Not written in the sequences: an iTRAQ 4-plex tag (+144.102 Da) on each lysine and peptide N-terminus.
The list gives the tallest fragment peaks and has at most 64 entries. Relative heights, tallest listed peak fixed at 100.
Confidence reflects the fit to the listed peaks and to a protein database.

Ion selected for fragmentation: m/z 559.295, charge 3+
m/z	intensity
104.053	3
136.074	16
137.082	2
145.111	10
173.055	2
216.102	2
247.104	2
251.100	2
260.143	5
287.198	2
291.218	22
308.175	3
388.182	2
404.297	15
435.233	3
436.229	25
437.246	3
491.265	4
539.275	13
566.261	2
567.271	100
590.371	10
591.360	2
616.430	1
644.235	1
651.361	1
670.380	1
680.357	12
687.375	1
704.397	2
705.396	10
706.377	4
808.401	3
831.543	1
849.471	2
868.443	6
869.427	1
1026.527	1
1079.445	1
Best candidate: YAGMLQYDGELK
Assignment confidence: 99%
Also possible: none
Modifications: only the fixed ones
Ions assigned:
291.218: y1
404.297: y2
590.371: y4
705.396: y5
868.443: y6
308.175: b1
436.229: b3
567.271: b4
680.357: b5
808.401: b6
687.375: y5-H2O
539.275: a4
173.055: int(DG)
104.053: M immonium
136.074: Y immonium
145.111: tag ion

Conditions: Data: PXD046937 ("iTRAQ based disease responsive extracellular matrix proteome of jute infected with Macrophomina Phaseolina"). The biological source of the sample is Corchorus olitorius. Proteins were subjected to digestion with trypsin. Acquisition instrument: TripleTOF 6600.